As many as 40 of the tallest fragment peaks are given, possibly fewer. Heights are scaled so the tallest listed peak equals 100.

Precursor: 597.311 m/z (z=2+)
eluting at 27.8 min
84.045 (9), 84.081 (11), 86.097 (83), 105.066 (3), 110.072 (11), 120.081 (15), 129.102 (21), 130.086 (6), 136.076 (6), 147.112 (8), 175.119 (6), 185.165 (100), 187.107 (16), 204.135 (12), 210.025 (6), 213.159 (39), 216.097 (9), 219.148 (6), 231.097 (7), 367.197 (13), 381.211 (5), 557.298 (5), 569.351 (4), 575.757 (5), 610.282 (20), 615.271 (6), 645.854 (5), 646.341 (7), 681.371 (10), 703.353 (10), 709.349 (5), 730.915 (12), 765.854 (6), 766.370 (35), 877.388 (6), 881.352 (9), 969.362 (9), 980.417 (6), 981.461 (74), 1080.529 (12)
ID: IVSQGVNE[+57.0215]YK, unlikely, 25%
Measured neutral mass: 1192.607 Da
What each peak is: 84.045 is immonium Q-17; 84.081 is immonium K-17; 86.097 is immonium L/I; 129.102 is y1-18; 130.086 is y1-17; 136.076 is immonium Y; 147.112 is y1; 185.165 is a2; 187.107 is int VS; 213.159 is b2; 216.097 is int SQ; 610.282 is y4; 709.349 is y5; 766.370 is y6; 981.461 is y8; 1080.529 is y9

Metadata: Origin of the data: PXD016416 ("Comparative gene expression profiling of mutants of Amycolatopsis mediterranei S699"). The sample originates from Amycolatopsis mediterranei S699. Recorded for this sample: material: cells. Protein digestion was performed with trypsin. Source instrument: Q Exactive.